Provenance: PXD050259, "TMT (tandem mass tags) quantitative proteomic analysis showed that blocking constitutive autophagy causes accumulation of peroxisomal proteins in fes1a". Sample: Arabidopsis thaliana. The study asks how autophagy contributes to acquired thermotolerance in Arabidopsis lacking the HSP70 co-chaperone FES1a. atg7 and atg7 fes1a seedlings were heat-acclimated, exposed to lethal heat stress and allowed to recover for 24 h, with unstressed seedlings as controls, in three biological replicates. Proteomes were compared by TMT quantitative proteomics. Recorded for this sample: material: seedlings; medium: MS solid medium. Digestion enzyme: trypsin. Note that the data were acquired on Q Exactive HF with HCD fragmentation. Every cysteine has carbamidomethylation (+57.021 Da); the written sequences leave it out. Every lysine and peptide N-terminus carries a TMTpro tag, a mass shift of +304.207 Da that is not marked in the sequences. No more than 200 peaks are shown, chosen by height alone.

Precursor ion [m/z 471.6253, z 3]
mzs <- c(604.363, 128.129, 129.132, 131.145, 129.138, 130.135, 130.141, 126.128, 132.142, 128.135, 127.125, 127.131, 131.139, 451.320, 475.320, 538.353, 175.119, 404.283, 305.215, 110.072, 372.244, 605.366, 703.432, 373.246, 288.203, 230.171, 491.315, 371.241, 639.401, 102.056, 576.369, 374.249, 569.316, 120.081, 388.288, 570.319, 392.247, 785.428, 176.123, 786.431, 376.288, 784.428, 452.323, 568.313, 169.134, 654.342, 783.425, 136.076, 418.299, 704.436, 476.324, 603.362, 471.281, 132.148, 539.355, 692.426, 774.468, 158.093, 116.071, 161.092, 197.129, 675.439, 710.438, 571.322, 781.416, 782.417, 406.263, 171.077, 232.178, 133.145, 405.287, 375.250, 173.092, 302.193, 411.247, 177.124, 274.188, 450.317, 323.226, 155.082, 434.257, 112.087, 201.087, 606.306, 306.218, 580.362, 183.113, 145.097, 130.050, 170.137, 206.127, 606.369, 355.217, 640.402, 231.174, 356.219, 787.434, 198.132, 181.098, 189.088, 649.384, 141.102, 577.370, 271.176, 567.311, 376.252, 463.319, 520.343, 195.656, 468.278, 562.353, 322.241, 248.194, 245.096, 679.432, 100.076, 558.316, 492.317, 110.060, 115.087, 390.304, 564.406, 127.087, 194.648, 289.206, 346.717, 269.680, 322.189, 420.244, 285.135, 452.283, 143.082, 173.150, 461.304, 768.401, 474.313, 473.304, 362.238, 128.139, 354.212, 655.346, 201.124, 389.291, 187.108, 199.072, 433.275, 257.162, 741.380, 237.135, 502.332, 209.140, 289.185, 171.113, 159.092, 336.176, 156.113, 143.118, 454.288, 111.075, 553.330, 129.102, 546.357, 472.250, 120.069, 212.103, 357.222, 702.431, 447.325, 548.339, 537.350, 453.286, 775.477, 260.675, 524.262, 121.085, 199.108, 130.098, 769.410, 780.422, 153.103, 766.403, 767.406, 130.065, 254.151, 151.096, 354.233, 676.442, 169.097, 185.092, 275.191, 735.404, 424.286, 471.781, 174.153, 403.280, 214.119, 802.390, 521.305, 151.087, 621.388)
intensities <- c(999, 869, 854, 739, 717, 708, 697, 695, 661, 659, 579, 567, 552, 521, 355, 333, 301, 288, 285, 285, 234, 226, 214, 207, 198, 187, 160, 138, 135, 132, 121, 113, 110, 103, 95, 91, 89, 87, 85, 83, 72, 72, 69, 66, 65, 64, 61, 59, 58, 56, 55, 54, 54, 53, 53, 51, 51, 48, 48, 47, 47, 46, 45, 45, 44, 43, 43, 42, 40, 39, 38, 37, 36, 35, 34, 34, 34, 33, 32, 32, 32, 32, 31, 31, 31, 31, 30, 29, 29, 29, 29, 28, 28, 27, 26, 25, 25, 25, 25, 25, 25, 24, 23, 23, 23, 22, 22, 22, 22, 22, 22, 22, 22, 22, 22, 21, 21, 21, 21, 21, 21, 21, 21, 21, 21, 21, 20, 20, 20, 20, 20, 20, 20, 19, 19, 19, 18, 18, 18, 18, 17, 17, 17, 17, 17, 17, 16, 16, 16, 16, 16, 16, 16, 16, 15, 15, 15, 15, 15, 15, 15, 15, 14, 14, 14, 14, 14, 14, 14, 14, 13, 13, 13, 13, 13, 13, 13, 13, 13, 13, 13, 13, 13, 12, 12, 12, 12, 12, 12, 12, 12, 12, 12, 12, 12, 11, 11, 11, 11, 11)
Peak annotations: y1 +K at 451.320 | y2 +S at 538.353 | y2^2 at 269.680 | y3 +T at 639.401 | y4 +A at 710.438 | b1 +V at 404.283 | b2 +A at 475.320 | b3 +E at 604.363 | b4 +V at 703.432 | b5 +A at 774.468 | y2-H2O at 520.343 | y2-H2O^2 at 260.675 | y3-H2O at 621.388 | y4-H2O at 692.426 | y4-H2O^2 at 346.717 | a1 at 376.288 | a2 at 447.325 | a3 at 576.369 | a4 at 675.439 | internal VA-CO at 143.118 | internal AT-CO at 145.097 | internal AT-H2O at 155.082 | internal TS-CO at 161.092 | internal TS-H2O at 171.077 | internal VA at 171.113 | internal AT at 173.092 | internal TS at 189.088 | internal AE at 201.087 | imm. E at 102.056 | intact tag at 305.215 | tag reporter at 126.128 | tag reporter at 127.125 | tag reporter at 127.131 | tag reporter at 128.129 | tag reporter at 128.135 | tag reporter at 128.139 | tag reporter at 129.132 | tag reporter at 129.138 | tag reporter at 130.135 | tag reporter at 130.141 | tag reporter at 131.139 | tag reporter at 131.145 | tag reporter at 132.142 | tag reporter at 132.148 | tag reporter at 133.145 | intact tag iso1 at 306.218 | b1 iso1 at 405.287 | y1 iso1 at 452.323 | b2 iso1 at 476.324 | y2 iso1 at 539.355 | a3 iso1 at 577.370 | b3 iso1 at 605.366 | b3 iso2 at 606.369 | y3 iso1 at 640.402 | a4 iso1 at 676.442 | b4 iso1 at 704.436 | b5 iso1 at 775.477
Putative peptide: VAEVATSK (99%)
Molecular formula: C50[13C]14H111N11[15N]4O19
Monoisotopic mass: 1411.8532 Da
Error: +0.6 ppm
Matched intensity: 70%
Bond coverage: 7 of 7
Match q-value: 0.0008
Order taken from the database: none